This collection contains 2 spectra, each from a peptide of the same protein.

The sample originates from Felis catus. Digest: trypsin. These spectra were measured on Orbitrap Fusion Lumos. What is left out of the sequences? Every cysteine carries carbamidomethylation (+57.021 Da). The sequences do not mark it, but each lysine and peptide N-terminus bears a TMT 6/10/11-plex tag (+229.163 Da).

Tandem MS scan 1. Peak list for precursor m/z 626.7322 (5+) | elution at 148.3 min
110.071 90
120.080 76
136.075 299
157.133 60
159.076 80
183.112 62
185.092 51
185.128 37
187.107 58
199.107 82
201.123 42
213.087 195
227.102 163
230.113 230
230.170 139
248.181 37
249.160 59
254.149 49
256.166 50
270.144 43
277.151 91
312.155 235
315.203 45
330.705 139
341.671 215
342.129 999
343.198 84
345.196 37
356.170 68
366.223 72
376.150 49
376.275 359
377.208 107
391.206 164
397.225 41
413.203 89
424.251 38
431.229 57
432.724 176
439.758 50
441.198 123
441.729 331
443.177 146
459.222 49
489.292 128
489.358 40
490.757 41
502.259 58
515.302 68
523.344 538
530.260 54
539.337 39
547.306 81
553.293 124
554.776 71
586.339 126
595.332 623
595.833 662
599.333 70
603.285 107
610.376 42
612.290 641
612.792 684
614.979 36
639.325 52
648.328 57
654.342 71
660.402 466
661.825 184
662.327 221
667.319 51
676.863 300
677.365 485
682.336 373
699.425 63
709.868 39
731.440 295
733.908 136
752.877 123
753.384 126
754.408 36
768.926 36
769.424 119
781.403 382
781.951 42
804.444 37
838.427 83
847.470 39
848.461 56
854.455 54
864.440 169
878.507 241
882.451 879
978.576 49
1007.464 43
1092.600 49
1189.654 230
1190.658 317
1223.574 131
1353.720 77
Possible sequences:
1. HGEEVTPEDVLSAAIYPDVFAHFK | confident
Identified fragments: 110.07 -> imm(H); 120.08 -> imm(F); 136.08 -> imm(Y); 157.13 -> internal AI-CO; 159.08 -> internal SA; 183.11 -> internal VT-H2O; 185.09 -> internal PD-CO; 185.13 -> internal AI; 199.11 -> internal TP; 201.12 -> internal VT; 213.09 -> internal PD; 227.10 -> internal PE; 230.11 -> internal SAA; 230.17 -> tag ion; 256.17 -> internal AAI; 277.15 -> b3²⁺; 312.16 -> internal PDV; 330.71 -> y3²⁺; 341.67 -> b4²⁺; 342.13 -> internal PED; 343.20 -> internal LSAA; 356.17 -> internal FAH; 366.22 -> y4²⁺; 376.15 -> internal YPD; 376.28 -> y1; 391.21 -> b5²⁺; 397.23 -> y8³⁺; 424.25 -> b2; 432.72 -> b6-H2O²⁺; 439.76 -> y5²⁺; 441.20 -> internal PEDV; 441.73 -> b6²⁺; 443.18 -> internal TPED; 459.22 -> internal PDVF; 489.29 -> y6²⁺; 523.34 -> y2; 530.26 -> internal PDVFA; 553.29 -> b3; 554.78 -> b8²⁺; 595.33 -> y8²⁺; 595.83 -> y8²⁺+i; 603.29 -> b9-H2O²⁺; 612.29 -> b9²⁺; 612.79 -> b9²⁺+i; 654.34 -> a4; 660.40 -> y3; 661.83 -> b10²⁺; 662.33 -> b10²⁺+i; 667.32 -> internal PDVFAH; 676.86 -> y9²⁺; 677.37 -> y9²⁺+i; 682.34 -> b4; 731.44 -> y4; 752.88 -> b12-H2O²⁺; 753.38 -> b12-H2O²⁺+i; 768.93 -> y11²⁺; 781.40 -> b5; 804.44 -> y12²⁺; 854.46 -> a6; 864.44 -> b6-H2O; 878.51 -> y5; 882.45 -> b6; 1092.60 -> y7; 1189.65 -> y8; 1190.66 -> y8+i; 1223.57 -> b9

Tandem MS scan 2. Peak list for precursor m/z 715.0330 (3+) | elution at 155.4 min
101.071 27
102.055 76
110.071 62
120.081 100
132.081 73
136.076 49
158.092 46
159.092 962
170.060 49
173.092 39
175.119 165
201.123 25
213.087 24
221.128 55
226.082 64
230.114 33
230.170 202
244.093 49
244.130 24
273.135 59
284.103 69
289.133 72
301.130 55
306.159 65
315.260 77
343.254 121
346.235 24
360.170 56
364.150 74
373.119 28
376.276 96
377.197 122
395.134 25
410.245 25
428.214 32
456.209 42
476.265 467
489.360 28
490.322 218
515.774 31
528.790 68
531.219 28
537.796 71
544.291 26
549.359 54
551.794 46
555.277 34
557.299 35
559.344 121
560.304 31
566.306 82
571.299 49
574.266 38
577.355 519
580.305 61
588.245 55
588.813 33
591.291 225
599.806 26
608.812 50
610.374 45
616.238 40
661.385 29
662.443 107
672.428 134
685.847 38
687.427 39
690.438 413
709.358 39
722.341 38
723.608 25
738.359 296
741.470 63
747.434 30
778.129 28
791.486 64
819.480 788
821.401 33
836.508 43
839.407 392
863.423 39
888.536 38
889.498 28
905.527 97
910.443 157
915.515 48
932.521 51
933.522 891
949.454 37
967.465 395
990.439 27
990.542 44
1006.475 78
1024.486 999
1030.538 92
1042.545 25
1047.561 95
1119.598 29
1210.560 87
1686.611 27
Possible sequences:
1. LFSIENWGGATFDVAMR | confident
Identified fragments: 102.06 -> imm(E); 120.08 -> imm(F); 158.09 -> y1-NH3; 159.09 -> imm(W); 173.09 -> internal AT; 175.12 -> y1; 201.12 -> internal SI; 226.08 -> internal EN-H2O; 230.11 -> internal GAT; 230.17 -> tag ion; 244.09 -> internal EN; 273.14 -> internal NW-CO; 289.13 -> y2-NH3; 301.13 -> internal NW; 306.16 -> y2; 315.26 -> a1; 343.25 -> b1; 360.17 -> y3-NH3; 364.15 -> internal TFD; 377.20 -> y3; 476.27 -> y4; 490.32 -> b2; 549.36 -> a3; 559.34 -> b3-H2O; 574.27 -> y5-NH3; 577.36 -> b3; 591.29 -> y5; 662.44 -> a4; 672.43 -> b4-H2O; 690.44 -> b4; 709.36 -> precursor-NH3³⁺; 738.36 -> y6; 791.49 -> a5; 819.48 -> b5; 821.40 -> y7-H2O; 839.41 -> y7; 905.53 -> a6; 910.44 -> y8; 915.52 -> b6-H2O; 933.52 -> b6; 949.45 -> y9-H2O; 967.47 -> y9; 1006.48 -> y10-H2O; 1024.49 -> y10; 1119.60 -> b7; 1210.56 -> y11

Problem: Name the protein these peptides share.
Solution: pyruvate carboxylase (PC, A0ABI8ASF2).

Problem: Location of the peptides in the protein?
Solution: LFSIENWGGATFDVAMR (666-682), HGEEVTPEDVLSAAIYPDVFAHFK (1063-1086).

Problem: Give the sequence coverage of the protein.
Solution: They account for 41 of the protein's 1243 residues (3%).